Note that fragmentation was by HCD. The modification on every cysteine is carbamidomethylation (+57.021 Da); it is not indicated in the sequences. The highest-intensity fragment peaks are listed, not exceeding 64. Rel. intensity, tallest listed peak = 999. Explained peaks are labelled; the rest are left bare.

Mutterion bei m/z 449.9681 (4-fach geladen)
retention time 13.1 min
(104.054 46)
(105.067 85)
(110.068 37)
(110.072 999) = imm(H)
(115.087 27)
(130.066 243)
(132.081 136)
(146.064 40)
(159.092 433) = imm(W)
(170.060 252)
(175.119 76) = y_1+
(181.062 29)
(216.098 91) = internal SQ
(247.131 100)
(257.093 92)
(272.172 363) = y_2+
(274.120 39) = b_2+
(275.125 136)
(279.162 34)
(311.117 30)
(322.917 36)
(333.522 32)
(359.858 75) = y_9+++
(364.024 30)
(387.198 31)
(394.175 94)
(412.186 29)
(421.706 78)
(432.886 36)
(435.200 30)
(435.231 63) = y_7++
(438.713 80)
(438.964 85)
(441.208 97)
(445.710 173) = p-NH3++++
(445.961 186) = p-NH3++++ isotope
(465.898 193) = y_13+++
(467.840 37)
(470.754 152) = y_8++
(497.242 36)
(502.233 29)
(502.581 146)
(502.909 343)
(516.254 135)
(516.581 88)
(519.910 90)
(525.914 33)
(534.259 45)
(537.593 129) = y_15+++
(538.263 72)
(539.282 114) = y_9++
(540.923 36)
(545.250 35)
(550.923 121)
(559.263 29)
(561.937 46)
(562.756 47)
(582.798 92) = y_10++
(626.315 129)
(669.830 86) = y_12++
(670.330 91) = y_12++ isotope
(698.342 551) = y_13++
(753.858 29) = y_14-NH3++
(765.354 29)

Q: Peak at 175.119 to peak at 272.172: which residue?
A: For a gap of 97.053, the match is proline (P), with residue mass 97.053.

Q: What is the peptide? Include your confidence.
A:
1) WSQGSSSHASRPQEPR: near certain

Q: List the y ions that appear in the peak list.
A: y1, y2, y7, y8, y9, y10, y12, y13 and y15.